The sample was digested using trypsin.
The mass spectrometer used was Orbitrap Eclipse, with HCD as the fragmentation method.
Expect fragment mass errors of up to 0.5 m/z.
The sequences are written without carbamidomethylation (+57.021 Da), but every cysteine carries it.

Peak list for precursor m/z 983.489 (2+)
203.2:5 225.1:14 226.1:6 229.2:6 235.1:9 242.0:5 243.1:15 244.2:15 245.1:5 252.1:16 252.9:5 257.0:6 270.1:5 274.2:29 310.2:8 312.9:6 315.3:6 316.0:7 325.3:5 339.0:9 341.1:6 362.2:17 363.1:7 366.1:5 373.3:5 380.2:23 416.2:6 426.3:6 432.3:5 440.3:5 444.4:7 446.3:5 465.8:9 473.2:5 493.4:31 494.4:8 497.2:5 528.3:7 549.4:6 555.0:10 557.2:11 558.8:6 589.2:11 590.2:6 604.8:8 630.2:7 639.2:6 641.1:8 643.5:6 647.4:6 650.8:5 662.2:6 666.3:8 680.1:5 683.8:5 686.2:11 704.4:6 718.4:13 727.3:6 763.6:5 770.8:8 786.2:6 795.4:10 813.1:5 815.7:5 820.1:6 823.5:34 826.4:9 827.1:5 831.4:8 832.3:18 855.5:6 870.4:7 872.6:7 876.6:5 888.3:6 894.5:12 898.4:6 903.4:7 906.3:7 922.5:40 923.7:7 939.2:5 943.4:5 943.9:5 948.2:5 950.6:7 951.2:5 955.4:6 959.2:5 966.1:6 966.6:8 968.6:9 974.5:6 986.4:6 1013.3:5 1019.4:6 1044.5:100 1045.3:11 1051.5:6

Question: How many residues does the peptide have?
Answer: 18 residues.

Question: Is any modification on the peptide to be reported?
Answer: The answer is no.

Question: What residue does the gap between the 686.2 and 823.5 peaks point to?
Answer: The step is 137.3; histidine (H) has residue mass 137.1 and matches it.

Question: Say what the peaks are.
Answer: 274.2 y2 +VR; 662.2 y5 +LCD; 832.3 y7 +AV; 1044.5 y9 +PD; 641.1 y11 2+ +HV; 826.4 y14 2+ +ELE; 557.2 b6; 686.2 b7 +E; 823.5 b8 +H; 922.5 b9 +V; 426.3 b5-H2O; 416.2 a5; 795.4 a8; 894.5 a9; 923.7 b9 iso1; 1045.3 y9 iso1

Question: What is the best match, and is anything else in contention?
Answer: GAVSELEHVPDAVLCDVR
Certainty: 0.99
Not ruled out: none

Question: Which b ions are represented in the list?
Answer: b6, b7, b8 and b9.

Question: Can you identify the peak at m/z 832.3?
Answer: The peak at m/z 832.3 is y7: the last 7 residues (AVLCDVR), charge 1+.

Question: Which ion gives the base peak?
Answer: m/z 1044.5 is y9: the last 9 residues (PDAVLCDVR), charge 1+.